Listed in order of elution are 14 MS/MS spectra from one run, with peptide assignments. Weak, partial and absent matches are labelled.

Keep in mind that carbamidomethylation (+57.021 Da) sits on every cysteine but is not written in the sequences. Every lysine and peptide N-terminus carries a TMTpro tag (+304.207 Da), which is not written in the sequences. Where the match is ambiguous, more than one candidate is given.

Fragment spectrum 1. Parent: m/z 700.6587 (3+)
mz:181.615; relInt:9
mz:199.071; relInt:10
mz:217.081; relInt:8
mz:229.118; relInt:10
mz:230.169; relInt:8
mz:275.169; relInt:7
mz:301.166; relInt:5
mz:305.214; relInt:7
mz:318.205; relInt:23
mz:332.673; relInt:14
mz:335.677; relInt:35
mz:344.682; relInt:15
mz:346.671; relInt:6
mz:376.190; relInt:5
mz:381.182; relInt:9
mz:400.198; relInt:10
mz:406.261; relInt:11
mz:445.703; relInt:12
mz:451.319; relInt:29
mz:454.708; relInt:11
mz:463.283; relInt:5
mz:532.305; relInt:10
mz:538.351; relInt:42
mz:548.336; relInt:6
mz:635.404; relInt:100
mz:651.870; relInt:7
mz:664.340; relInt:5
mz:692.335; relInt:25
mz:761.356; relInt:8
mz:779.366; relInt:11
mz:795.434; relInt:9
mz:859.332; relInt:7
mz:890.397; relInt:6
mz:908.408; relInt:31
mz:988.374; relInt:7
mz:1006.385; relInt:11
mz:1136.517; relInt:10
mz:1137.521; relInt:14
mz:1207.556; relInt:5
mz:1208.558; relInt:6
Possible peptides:
  TGS[Phospho]CSELDACPSK: 99%
Share of listed intensity explained: 69%
Fragment annotation:
635.404,y3
538.351,y2
908.408,b6-H3PO4
451.319,y1
692.335,b4-H3PO4
318.205,y3 2+
1137.521,b8-H3PO4 isotope
779.366,b5-H3PO4
406.261,b1
1006.385,b6
1136.517,b8-H3PO4
532.305,b3-H3PO4
229.118,int LD
199.071,int SE-H2O
795.434,y4
217.081,int SE
305.214,tag ion
859.332,b5-H2O
988.374,b6-H2O
1208.558,b9-H3PO4 isotope
463.283,b2
1207.556,b9-H3PO4

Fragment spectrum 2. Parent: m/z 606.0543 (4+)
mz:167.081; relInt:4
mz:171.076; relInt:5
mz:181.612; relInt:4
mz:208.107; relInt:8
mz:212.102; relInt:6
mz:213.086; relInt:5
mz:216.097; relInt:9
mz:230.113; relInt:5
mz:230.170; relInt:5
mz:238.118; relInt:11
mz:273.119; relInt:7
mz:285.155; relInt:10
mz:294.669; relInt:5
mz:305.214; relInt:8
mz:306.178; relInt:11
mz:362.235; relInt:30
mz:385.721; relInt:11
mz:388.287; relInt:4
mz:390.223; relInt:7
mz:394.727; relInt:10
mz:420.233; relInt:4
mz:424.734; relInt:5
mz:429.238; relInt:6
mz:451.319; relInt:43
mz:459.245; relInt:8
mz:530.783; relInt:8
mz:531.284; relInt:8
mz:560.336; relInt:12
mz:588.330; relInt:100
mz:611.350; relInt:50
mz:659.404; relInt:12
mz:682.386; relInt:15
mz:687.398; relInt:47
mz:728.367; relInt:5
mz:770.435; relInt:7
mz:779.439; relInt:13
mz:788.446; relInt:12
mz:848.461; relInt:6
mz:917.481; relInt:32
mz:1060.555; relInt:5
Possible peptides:
  GPEVTSQGVQTSS[Phospho]PACK: 95%
Share of listed intensity explained: 74%
Fragment annotation:
588.330,b3
611.350,y2
687.398,b4
451.319,y1
362.235,b1
682.386,y3
779.439,y4
560.336,a3
788.446,b5
659.404,a4
306.178,y2 2+
285.155,int QGV
216.097,int SQ
305.214,tag ion
390.223,y4 2+
770.435,b5-H2O
273.119,int SQG
212.102,int QT-H2O
848.461,y5-H3PO4
424.734,y5-H3PO4 2+
230.113,int QT
1060.555,b8

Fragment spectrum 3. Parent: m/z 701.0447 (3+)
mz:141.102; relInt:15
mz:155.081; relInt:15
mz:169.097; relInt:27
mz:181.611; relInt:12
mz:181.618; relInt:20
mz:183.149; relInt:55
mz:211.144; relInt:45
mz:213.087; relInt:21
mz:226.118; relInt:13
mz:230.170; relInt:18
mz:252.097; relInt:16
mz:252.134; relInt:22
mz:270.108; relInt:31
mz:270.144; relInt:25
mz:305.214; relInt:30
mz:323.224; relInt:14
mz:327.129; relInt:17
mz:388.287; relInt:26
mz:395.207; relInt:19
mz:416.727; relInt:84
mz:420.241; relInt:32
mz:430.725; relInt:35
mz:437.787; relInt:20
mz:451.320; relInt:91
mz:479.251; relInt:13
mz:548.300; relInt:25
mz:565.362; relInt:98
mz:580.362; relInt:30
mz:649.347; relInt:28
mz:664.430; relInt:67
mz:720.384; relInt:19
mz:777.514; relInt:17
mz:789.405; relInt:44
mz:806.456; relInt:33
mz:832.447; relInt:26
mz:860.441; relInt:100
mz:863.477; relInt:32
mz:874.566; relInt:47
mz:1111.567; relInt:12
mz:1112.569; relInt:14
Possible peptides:
  DQTAS[Phospho]APATPLVNK: 99%
Share of listed intensity explained: 64%
Fragment annotation:
860.441,b6-H3PO4
565.362,y2
451.320,y1
664.430,y3
183.149,int PL-CO
874.566,y5
211.144,int PL
789.405,b5-H3PO4
420.241,b1
305.214,tag ion
649.347,b3
169.097,int AP
832.447,y13-H2O 2+
270.144,int PAT
548.300,b2
252.134,int PAT-H2O
437.787,y5 2+
720.384,b4
777.514,y4
141.102,int AP-CO

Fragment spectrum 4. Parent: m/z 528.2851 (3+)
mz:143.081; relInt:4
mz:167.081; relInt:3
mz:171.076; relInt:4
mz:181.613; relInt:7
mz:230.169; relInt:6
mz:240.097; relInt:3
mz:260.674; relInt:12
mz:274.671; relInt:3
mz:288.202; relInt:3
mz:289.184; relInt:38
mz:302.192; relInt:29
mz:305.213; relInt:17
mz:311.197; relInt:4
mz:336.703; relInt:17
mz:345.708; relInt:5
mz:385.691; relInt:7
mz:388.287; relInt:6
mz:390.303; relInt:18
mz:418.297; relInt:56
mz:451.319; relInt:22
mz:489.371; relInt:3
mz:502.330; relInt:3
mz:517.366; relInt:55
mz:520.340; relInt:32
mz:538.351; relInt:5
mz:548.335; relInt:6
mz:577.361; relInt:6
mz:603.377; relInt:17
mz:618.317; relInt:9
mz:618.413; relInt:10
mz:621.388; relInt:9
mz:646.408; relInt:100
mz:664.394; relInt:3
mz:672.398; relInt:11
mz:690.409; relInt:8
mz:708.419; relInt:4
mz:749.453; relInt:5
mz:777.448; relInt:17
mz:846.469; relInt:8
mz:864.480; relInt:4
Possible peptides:
  IVEMSTS[Phospho]K: 98%
Share of listed intensity explained: 67%
Fragment annotation:
646.408,b3
418.297,b1
517.366,b2
520.340,y2-H3PO4
451.319,y1
390.303,a1
777.448,b4
305.213,tag ion
260.674,y2-H3PO4 2+
618.413,a3
621.388,y3-H3PO4
618.317,y2
846.469,b5-H2O
749.453,a4
864.480,b5
311.197,y3-H3PO4 2+
708.419,y4-H3PO4
489.371,a2

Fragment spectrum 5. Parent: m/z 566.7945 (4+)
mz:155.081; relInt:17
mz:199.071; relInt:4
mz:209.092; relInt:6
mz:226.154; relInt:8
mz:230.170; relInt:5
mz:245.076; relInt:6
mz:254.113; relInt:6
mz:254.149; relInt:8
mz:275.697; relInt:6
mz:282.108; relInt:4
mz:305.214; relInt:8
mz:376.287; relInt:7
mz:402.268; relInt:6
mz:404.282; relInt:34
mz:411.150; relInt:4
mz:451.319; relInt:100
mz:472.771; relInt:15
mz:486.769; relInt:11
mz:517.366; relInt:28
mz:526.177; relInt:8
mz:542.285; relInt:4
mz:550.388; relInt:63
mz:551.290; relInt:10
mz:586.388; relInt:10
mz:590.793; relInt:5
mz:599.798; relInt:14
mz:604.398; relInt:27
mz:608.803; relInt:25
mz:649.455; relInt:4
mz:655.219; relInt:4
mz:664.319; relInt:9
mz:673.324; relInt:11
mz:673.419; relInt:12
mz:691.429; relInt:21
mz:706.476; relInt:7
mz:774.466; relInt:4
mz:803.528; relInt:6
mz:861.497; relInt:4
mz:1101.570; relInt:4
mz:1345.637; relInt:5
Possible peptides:
  VLSSTS[Phospho]EEDEPGVVK: 65%
  VLSST[Phospho]SEEDEPGVVK: 30%
Fragment annotation (best match):
451.319,y1
550.388,y2
404.282,b1
517.366,b2
604.398,b3
691.429,b4
155.081,int PG
673.419,b4-H2O
586.388,b3-H2O
305.214,tag ion
254.149,int PGV
706.476,y4
376.287,a1
275.697,y2 2+
245.076,int ED
803.528,y5
402.268,y5 2+
861.497,b6-H3PO4
774.466,b5-H2O
649.455,y3

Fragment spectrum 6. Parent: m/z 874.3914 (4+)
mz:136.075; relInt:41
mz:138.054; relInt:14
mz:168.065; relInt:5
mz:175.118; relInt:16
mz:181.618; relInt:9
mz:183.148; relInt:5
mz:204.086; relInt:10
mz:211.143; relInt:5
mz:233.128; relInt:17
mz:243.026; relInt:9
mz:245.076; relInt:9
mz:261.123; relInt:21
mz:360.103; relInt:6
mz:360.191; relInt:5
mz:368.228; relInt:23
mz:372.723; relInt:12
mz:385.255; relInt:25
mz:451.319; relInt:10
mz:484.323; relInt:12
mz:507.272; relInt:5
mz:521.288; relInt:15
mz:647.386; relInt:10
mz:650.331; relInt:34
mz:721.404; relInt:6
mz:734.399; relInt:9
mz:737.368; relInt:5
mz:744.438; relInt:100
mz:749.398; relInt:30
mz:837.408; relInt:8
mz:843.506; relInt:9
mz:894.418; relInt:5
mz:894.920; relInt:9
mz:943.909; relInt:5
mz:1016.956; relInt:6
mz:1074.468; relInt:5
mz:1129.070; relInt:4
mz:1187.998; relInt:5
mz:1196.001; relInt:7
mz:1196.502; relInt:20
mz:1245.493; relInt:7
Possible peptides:
  TDEVPAGGSRS[Phospho]EAEDEDDEDYVPYVPLR: 45%
  TDEVPAGGS[Phospho]RSEAEDEDDEDYVPYVPLR: 45%
Fragment annotation (best match):
744.438,y6
136.075,imm. Y
650.331,b3
749.398,b4
385.255,y3
368.228,y3-NH3
261.123,int PY
1196.502,b20-H3PO4 2+ isotope
233.128,int PY-CO
175.118,y1
521.288,b2
372.723,y6 2+
484.323,y4
647.386,y5
245.076,int DE
843.506,y7
894.920,b15-H3PO4 2+ isotope
1196.001,b20-H3PO4 2+
360.103,int DED
721.404,a4
183.148,int PL-CO
360.191,int YVP
894.418,b15-H3PO4 2+
211.143,int PL

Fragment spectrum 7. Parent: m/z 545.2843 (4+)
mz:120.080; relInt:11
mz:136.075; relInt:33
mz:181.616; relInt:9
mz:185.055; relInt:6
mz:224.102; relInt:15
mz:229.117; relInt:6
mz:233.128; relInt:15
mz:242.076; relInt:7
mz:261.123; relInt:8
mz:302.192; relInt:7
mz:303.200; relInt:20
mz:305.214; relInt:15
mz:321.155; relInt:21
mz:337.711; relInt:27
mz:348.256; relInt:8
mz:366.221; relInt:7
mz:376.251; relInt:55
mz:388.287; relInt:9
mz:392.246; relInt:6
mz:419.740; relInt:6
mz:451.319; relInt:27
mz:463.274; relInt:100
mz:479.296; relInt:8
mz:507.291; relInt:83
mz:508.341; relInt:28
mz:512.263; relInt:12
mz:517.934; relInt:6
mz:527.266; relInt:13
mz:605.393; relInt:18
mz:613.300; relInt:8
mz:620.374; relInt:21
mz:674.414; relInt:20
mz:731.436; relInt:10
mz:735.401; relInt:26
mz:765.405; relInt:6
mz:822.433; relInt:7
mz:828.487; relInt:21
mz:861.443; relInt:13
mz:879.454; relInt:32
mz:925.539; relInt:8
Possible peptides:
  AMLDSGIYPPGS[Phospho]PGK: 99%
Share of listed intensity explained: 83%
Fragment annotation:
463.274,y7-H3PO4 2+
507.291,b2
376.251,b1
136.075,imm. Y
879.454,b6
508.341,y2
451.319,y1
337.711,y4-H3PO4 2+
735.401,b4
620.374,b3
828.487,y6-H3PO4
303.200,y3 2+
674.414,y4-H3PO4
605.393,y3
305.214,tag ion
233.128,int YP-CO
861.443,b6-H2O
512.263,y7 2+
731.436,y5-H3PO4
925.539,y7-H3PO4
348.256,a1
261.123,int YP
479.296,a2
822.433,b5
366.221,y5-H3PO4 2+
229.117,int LD

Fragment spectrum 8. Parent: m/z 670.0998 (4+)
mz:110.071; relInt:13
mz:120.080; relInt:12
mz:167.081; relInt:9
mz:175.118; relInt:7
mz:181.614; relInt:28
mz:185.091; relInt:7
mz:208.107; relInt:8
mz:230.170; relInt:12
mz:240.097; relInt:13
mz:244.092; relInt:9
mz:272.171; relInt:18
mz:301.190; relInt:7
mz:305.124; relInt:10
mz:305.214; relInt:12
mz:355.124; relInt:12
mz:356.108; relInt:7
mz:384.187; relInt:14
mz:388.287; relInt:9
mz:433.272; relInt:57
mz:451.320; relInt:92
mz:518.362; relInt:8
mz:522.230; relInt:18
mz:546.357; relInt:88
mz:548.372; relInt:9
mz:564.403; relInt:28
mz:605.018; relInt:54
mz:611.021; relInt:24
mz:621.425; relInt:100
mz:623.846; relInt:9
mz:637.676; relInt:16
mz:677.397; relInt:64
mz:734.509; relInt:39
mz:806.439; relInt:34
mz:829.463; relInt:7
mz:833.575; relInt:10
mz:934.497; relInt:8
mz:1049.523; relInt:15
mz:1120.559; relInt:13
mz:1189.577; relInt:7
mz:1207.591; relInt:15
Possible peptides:
  QLMEQDASSS[Phospho]PSAQVIGLK: 75%
  QLMEQDASSSPS[Phospho]AQVIGLK: 15%
  QLMEQDASS[Phospho]SPSAQVIGLK: 5%
Fragment annotation (best match):
621.425,y3
451.320,y1
546.357,b2
677.397,b3
433.272,b1
734.509,y4
806.439,b4
564.403,y2
1049.523,b6
1207.591,b8
384.187,int PSAQ
1120.559,b7
305.214,tag ion
833.575,y5
244.092,int QD
167.081,int PS-H2O
934.497,b5
518.362,a2
185.091,int PS
1189.577,b8-H2O

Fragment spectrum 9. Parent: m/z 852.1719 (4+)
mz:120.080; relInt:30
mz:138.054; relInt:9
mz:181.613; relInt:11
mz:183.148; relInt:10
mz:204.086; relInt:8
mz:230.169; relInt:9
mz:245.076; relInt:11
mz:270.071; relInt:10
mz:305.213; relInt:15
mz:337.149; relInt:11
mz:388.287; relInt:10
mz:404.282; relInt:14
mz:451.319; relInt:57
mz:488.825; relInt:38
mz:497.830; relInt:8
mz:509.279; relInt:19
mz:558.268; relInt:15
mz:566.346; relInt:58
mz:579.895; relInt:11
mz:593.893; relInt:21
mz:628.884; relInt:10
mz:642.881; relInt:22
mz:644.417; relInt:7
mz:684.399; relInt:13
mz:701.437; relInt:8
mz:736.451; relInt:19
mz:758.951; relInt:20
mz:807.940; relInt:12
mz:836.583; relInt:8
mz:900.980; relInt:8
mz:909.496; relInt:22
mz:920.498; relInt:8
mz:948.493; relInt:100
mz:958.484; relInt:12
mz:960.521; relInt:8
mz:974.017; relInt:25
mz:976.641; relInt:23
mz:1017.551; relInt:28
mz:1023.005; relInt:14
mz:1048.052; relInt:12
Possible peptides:
  VKAS[Phospho]PITNDGEDEFVPS[Phospho]DGLDK: 99%
Share of listed intensity explained: 69%
Fragment annotation:
566.346,y2
451.319,y1
488.825,b4-H3PO4 2+
120.080,imm. F
1017.551,y7-H3PO4
974.017,b13-H3PO4 2+
976.641,b4-H3PO4
909.496,b12-H3PO4 2+
642.881,b6 2+
593.893,b6-H3PO4 2+
758.951,b9-H3PO4 2+
509.279,y7-H3PO4 2+
736.451,y4
305.213,tag ion
558.268,y7 2+
404.282,b1
1023.005,b13 2+
684.399,b7-H2O 2+
958.484,b12 2+
807.940,b9 2+
245.076,int ED
701.437,b8-H3PO4 2+
836.583,b2
920.498,y6-H3PO4
644.417,b7-H3PO4 2+

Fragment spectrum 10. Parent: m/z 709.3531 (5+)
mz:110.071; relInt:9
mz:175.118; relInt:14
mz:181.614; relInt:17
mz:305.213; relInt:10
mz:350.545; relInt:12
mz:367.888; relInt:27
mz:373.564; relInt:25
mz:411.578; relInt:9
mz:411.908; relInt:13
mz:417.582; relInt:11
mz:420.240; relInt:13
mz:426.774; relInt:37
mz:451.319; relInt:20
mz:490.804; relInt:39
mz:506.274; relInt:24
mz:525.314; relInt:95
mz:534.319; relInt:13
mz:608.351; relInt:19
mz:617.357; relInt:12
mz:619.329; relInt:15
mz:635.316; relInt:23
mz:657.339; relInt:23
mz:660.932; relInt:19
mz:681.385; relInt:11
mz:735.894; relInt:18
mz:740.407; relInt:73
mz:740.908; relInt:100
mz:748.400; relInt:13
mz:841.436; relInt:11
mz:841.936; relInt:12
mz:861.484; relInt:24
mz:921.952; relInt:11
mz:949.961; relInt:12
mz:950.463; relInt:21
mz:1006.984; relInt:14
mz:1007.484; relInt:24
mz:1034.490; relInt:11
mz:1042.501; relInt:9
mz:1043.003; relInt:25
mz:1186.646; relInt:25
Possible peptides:
  DKQS[Phospho]PSQANGCSDHRPIDILEMLSR: 75%
  DKQSPS[Phospho]QANGCSDHRPIDILEMLSR: 25%
Fragment annotation (best match):
740.908,y12 2+ isotope
525.314,b4-H3PO4 2+
740.407,y12 2+
490.804,b3 2+
426.774,b2 2+
1186.646,y10
861.484,y7
506.274,y4
1007.484,y17 2+ isotope
657.339,b6-H2O 2+
635.316,y5
950.463,y16 2+ isotope
175.118,y1
1006.984,y17 2+
748.400,y6
420.240,b1
617.357,b6-H3PO4 2+
949.961,y16 2+
841.936,y14 2+ isotope
681.385,b7-H3PO4 2+
841.436,y14 2+
305.213,tag ion
110.071,imm. H
1042.501,y18 2+

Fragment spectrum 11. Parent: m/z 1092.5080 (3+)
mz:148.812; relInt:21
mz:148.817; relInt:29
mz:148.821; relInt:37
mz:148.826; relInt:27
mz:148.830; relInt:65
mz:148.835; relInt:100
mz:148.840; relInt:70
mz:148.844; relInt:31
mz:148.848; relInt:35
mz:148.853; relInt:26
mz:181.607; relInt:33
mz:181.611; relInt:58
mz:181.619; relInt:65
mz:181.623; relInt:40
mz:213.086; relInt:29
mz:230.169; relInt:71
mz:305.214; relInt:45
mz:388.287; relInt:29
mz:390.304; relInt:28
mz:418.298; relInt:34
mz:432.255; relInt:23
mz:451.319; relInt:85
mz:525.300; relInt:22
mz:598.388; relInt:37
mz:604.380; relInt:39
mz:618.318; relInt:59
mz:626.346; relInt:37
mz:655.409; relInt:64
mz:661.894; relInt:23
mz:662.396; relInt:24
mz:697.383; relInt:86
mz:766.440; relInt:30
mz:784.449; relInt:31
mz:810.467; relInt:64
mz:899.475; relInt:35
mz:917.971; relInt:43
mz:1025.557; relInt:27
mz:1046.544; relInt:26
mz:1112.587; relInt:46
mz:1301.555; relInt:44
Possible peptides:
  LKLEDDS[Phospho]EES[Phospho]DAEFDEGFK: 99%
Share of listed intensity explained: 29%
Fragment annotation:
451.319,y1
655.409,y3
305.214,tag ion
604.380,b5 2+
598.388,y2
899.475,y5
418.298,b1
784.449,y4
766.440,y4-H2O
390.304,a1
1046.544,y6
662.396,b6 2+ isotope
661.894,b6 2+

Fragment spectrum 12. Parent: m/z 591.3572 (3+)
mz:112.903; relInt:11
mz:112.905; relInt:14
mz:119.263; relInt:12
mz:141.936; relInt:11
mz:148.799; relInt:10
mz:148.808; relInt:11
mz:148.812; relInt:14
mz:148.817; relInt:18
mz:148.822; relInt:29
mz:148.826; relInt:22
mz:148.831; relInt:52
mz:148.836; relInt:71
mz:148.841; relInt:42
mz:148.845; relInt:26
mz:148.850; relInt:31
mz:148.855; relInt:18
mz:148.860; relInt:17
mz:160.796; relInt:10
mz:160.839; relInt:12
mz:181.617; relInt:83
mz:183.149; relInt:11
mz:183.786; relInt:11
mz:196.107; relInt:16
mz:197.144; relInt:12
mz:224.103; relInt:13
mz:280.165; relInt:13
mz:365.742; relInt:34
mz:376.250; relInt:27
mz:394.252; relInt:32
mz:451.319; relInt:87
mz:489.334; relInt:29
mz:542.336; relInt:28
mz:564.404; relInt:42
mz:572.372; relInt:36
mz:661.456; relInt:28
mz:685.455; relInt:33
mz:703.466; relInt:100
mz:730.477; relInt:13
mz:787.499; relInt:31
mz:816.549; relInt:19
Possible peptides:
  ALTLIAGS[Phospho]PLK: 99%
Share of listed intensity explained: 45%
Fragment annotation:
703.466,b4
451.319,y1
564.404,y2
572.372,b3-H2O
365.742,y4-H3PO4 2+
685.455,b4-H2O
394.252,y5-H3PO4 2+
787.499,y5-H3PO4
489.334,b2
661.456,y3
376.250,b1
816.549,b5
730.477,y4-H3PO4

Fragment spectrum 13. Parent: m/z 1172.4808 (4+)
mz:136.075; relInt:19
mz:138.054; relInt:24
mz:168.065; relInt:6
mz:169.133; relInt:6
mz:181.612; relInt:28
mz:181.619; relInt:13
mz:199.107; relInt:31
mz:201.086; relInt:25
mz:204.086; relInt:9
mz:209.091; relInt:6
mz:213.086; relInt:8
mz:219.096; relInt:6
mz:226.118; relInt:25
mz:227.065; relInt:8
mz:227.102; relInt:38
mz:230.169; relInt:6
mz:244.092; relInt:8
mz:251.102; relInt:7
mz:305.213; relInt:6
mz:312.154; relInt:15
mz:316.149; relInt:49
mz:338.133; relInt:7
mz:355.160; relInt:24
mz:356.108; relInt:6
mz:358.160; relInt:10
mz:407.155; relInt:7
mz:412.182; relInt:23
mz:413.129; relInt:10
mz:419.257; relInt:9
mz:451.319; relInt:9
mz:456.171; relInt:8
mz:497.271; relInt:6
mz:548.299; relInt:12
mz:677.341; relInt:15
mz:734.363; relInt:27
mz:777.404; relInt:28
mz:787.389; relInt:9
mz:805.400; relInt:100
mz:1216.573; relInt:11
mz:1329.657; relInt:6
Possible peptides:
  NEEGAPQEGILEDM[Oxidation]PVDPDNEAYEMPS[Phospho]EEGYQDYEPEA: 30%
  NEEGAPQEGILEDM[Oxidation]PVDPDNEAYEMPSEEGY[Phospho]QDYEPEA: 10%
  NEEGAPQEGILEDM[Oxidation]PVDPDNEAY[Phospho]EMPSEEGYQDYEPEA: 10%
  NEEGAPQEGILEDMPVDPDNEAY[Phospho]EM[Oxidation]PSEEGYQDYEPEA: 5%
Fragment annotation (best match):
805.400,b5
316.149,y3
227.102,int EP
199.107,int EP-CO
777.404,a5
734.363,b4
201.086,y2-H2O
226.118,int PQ
355.160,int PQE
412.182,int PQEG
136.075,imm. Y
312.154,int PVD
677.341,b3
548.299,b2
1216.573,b9
358.160,int LED
419.257,b1
787.389,b5-H2O
456.171,int PDNE
244.092,int NE
213.086,int DP
407.155,int YQD
305.213,tag ion
209.091,int EP-H2O
1329.657,b10
219.096,y2

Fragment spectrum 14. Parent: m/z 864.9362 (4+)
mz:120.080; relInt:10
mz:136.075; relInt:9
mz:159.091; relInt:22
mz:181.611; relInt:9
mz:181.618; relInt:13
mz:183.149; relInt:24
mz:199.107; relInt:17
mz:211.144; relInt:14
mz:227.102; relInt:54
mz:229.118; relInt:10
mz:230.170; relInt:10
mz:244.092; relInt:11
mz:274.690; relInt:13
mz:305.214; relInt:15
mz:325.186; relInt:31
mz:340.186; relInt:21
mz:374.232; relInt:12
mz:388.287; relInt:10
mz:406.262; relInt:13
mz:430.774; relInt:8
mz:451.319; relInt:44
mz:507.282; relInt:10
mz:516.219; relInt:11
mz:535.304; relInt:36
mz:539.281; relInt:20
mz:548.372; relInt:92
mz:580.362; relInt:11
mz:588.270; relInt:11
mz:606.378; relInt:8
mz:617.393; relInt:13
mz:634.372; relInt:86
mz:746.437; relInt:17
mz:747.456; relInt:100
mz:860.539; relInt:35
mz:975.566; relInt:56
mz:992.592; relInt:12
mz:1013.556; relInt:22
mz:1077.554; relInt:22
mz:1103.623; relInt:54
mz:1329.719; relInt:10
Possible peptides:
  TEVLLDQPEIWGSGQPINPSM[Oxidation]ES[Phospho]PK: 98%
Share of listed intensity explained: 85%
Fragment annotation:
747.456,b4
548.372,y2
634.372,b3
975.566,b6
1103.623,b7
227.102,int PE
451.319,y1
535.304,b2
860.539,b5
325.186,int PIN
183.149,int PI-CO
159.091,imm. W
1077.554,y7-H3PO4
340.186,int PEI
539.281,y7-H3PO4 2+
199.107,int PE-CO
746.437,y4-H3PO4
305.214,tag ion
211.144,int PI
274.690,y2 2+
617.393,y3-H3PO4
406.262,b1
244.092,int DQ
588.270,y7 2+
229.118,int EV
1329.719,b9
606.378,a3

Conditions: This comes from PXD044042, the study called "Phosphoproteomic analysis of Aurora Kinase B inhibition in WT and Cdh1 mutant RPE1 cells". organism=Homo sapiens. The sample: strain: RPE1; material: cells; tmt mix: wild type and Cdh1 mutant, barasertib and untreated. Enzyme: trypsin. Fragmentation by HCD; spectra measured on Orbitrap Eclipse.